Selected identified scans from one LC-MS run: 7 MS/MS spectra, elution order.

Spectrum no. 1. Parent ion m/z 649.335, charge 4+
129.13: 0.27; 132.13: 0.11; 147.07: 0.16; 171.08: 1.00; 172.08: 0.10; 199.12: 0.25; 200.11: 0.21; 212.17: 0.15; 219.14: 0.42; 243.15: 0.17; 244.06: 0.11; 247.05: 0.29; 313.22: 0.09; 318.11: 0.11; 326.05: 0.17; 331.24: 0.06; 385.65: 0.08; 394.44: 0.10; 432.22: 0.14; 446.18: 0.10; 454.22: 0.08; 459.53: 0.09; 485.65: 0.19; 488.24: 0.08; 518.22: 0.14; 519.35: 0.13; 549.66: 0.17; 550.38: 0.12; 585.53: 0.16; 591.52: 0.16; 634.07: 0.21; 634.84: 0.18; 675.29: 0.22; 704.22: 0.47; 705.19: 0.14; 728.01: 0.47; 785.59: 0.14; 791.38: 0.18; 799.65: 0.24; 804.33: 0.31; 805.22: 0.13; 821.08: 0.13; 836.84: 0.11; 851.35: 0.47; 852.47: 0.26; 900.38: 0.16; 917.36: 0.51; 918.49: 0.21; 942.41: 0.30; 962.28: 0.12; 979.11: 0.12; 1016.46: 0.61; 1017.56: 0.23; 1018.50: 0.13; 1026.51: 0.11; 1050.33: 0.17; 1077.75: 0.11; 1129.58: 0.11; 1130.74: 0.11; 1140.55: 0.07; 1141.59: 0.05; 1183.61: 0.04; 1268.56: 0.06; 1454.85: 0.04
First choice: VVNQGNGKDLDPNNIVLEQDERK
Assignment confidence: firm
Identified fragments:
mz,ion
129.13,y1-H2O
147.07,y1
171.08,a2
199.12,b2
313.22,b3
432.22,y3
485.65,y12(3+)
675.29,y5
728.01,y12(2+)
785.59,y13(2+)
799.65,y21(3+)
804.33,y6
805.22,y6+i
900.38,y7-NH3
917.36,y7
918.49,y7+i
1016.46,y8
1017.56,y8+i
1077.75,y19(2+)
1129.58,y9
1140.55,b11
1454.85,y12

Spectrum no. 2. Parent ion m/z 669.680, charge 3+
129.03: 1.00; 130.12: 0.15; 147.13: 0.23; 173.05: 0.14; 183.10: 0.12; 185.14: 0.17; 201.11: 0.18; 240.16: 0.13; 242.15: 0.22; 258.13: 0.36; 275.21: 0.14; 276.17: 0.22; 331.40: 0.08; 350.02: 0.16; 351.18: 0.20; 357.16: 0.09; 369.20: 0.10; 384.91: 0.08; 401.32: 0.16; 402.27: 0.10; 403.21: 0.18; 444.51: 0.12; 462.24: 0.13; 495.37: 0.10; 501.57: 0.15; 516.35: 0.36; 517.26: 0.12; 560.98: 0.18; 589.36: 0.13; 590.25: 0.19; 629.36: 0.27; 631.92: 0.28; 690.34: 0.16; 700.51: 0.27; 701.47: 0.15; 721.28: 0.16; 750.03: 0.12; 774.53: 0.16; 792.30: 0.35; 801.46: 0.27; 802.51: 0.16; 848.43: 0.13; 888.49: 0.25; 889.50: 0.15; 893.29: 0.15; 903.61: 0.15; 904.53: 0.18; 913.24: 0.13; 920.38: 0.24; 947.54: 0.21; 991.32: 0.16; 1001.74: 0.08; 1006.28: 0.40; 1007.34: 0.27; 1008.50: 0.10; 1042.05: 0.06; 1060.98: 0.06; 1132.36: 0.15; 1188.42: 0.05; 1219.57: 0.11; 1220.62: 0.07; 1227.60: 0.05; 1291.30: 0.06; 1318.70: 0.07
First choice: [+42.0106]-ASGSDTKSDDLSTAILKQK
Assignment confidence: firm
Identified fragments:
mz,ion
129.03,y1-H2O
147.13,y1
173.05,a2 or b4(2+)
183.10,b2-H2O
201.11,b2
258.13,b3
275.21,y2
401.32,y7(2+)
403.21,y3
501.57,y9(2+)
516.35,y4
517.26,y4+i
629.36,y5
700.51,y6
701.47,y6+i
774.53,y14(2+)
801.46,y7
802.51,y7+i
888.49,y8
889.50,y8+i
947.54,y18(2+)
1001.74,y9
1006.28,b10
1007.34,b10+i
1188.42,b12-H2O
1318.70,y12

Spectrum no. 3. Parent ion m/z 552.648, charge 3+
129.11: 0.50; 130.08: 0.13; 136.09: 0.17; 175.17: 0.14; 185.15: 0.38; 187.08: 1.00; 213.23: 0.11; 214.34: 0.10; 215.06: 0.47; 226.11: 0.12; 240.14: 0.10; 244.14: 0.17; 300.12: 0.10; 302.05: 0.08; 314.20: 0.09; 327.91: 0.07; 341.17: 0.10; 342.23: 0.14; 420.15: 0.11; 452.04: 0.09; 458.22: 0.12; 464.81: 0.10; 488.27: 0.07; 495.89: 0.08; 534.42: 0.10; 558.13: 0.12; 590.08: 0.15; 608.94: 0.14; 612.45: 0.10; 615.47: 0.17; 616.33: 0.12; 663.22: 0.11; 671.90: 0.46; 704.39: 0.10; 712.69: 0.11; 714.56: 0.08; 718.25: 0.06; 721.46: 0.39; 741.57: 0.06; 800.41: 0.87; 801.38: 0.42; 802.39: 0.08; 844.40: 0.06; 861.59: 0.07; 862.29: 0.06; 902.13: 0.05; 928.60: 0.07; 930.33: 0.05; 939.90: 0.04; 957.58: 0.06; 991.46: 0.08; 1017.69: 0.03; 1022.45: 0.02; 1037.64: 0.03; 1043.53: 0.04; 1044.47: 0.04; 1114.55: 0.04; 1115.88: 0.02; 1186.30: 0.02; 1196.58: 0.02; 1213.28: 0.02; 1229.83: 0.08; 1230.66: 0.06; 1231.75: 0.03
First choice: TLVIDADKPISSQLR
Assignment confidence: firm
Identified fragments:
mz,ion
175.17,y1
187.08,a2
215.06,b2
314.20,b3
420.15,b8-NH3(2+) or b8-H2O(2+)
464.81,y8(2+)
558.13,y10(2+)
590.08,y5
615.47,y11(2+)
671.90,y12(2+)
721.46,y13(2+)
741.57,b14(2+)
800.41,y7
801.38,y7+i
928.60,y8
1043.53,y9
1114.55,y10

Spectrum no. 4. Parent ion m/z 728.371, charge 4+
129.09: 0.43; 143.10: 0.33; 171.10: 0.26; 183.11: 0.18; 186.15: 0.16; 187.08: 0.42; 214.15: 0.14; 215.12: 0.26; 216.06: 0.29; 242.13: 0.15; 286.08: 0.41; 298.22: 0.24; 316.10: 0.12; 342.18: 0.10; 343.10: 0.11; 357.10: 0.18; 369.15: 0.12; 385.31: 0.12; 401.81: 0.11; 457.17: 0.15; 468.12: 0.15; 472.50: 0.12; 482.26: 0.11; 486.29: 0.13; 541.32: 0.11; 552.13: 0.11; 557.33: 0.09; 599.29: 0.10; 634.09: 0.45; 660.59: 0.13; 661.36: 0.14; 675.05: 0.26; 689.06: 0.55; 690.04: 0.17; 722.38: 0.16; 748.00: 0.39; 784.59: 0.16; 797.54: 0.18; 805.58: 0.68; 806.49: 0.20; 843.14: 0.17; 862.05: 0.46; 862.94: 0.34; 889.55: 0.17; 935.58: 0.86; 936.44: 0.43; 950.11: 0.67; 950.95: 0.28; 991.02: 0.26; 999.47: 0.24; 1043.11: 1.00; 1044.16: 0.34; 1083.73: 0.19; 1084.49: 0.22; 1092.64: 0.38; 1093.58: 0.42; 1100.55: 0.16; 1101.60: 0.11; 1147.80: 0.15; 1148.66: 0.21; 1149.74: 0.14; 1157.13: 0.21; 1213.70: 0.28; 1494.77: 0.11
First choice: VADVTLQVSQFIDSGHLQEYDRVYK
Assignment confidence: firm
Identified fragments:
mz,ion
129.09,y1-H2O
143.10,a2
171.10,b2
286.08,b3
357.10,a4
385.31,b4
468.12,b5-H2O
486.29,b5
599.29,b6
748.00,y12(2+)
805.58,y13(2+)
843.14,y21(3+) or y6
862.05,y14(2+)
935.58,y15(2+)
999.47,y16(2+)
1043.11,y17(2+)
1092.64,y18(2+)
1100.55,y8
1101.60,y8+i
1213.70,y9
1494.77,y12

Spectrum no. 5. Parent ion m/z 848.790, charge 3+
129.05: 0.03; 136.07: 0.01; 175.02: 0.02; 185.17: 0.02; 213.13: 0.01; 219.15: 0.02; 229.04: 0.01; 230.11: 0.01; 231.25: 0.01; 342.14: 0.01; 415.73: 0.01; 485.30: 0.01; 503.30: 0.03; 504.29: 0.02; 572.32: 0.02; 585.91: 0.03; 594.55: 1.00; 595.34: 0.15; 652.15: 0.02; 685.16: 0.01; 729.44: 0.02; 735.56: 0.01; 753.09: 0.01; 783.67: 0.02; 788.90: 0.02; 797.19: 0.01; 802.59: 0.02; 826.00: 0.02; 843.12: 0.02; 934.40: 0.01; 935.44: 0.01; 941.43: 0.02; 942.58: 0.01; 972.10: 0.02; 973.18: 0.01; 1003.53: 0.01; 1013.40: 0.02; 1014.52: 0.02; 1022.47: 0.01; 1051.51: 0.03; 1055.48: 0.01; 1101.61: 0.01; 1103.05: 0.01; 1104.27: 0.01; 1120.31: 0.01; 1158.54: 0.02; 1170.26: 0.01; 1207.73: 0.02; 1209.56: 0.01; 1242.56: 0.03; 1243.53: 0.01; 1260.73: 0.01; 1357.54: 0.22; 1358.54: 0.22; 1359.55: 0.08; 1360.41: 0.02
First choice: LVETGAVRDWDDPRLFTLTALR
Assignment confidence: good
Identified fragments:
mz,ion
594.55,y10(2+)
941.43,b9
942.58,b9+i
1051.51,y18(2+)
1242.56,b11
1243.53,b11+i
1357.54,b12
1358.54,b12+i

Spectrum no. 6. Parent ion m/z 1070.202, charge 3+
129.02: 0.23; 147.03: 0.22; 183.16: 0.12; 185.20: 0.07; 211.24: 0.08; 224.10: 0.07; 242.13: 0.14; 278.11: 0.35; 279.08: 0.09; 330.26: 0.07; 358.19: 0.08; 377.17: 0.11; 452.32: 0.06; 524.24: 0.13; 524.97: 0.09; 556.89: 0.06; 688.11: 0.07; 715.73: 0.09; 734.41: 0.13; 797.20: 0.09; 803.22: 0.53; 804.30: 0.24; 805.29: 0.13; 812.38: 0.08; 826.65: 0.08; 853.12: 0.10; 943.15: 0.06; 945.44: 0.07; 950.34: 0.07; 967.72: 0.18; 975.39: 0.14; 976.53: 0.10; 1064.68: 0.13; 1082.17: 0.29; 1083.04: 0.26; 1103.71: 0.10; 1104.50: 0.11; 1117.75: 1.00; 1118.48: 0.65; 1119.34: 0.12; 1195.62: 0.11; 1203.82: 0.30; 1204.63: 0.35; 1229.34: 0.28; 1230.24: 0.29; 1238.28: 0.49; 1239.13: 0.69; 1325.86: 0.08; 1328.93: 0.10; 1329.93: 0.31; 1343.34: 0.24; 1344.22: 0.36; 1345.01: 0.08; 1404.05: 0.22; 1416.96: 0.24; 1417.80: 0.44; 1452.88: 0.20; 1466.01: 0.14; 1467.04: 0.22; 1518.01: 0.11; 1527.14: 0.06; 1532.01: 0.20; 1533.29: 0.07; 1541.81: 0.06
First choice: MAERAEDFPNLFRQVQTEAPGSPIFVMK
Assignment confidence: good
Identified fragments:
mz,ion
129.02,y1-H2O
147.03,y1
185.20,b2-H2O
278.11,y2
377.17,y3
524.24,y4
688.11,b6
734.41,y6
803.22,b7
804.30,b7+i
950.34,b8
975.39,y9
976.53,y9+i
1082.17,b18(2+)
1117.75,b19(2+)
1203.82,y21(2+)
1238.28,b22(2+)
1325.86,y23(2+)
1343.34,b24(2+)
1416.96,b25(2+)
1466.01,b26(2+)
1532.01,b27(2+)

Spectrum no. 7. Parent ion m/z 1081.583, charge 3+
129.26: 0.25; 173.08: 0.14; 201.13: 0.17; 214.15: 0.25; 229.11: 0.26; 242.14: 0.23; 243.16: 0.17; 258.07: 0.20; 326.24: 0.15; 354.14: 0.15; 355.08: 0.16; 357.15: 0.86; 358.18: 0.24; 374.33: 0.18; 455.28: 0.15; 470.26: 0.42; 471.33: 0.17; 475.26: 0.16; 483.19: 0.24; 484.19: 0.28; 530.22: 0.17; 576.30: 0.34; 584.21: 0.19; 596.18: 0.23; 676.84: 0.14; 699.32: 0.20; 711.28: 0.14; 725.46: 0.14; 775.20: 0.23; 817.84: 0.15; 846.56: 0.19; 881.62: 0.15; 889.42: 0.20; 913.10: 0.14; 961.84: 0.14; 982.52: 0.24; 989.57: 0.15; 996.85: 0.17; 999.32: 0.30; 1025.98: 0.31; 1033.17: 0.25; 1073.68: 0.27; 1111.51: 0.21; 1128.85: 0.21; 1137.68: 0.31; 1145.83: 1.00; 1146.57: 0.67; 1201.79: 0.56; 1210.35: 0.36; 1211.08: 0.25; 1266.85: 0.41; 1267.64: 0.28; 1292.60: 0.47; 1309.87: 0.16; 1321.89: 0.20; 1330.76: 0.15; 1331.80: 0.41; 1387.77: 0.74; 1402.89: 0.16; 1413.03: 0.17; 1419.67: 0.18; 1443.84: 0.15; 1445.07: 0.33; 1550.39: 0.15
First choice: VEQILQLEPQQELKFQGPFTDVVTTNLK
Assignment confidence: firm
Identified fragments:
mz,ion
201.13,a2
229.11,b2
242.14,y2-H2O
357.15,b3
358.18,b3+i
374.33,y3
470.26,b4
471.33,b4+i
475.26,y4
576.30,y5
711.28,b6
889.42,y8
1033.17,y18(2+)
1137.68,y10
1145.83,y20(2+)
1210.35,y21(2+)
1266.85,y22(2+)
1321.89,y23-H2O(2+)
1330.76,y23(2+)
1419.67,y13
1443.84,y25(2+)

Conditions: The sample was prepared from Xenopus laevis. Sample conditions: material: egg extract; extract: biotinylated H3.3 N-terminal tail peptide pull-down, streptavidin beads. The digest was prepared with trypsin. Precursors were fragmented using HCD; instrument: Orbitrap Fusion. The fragment scans are low resolution (about ±0.5 m/z).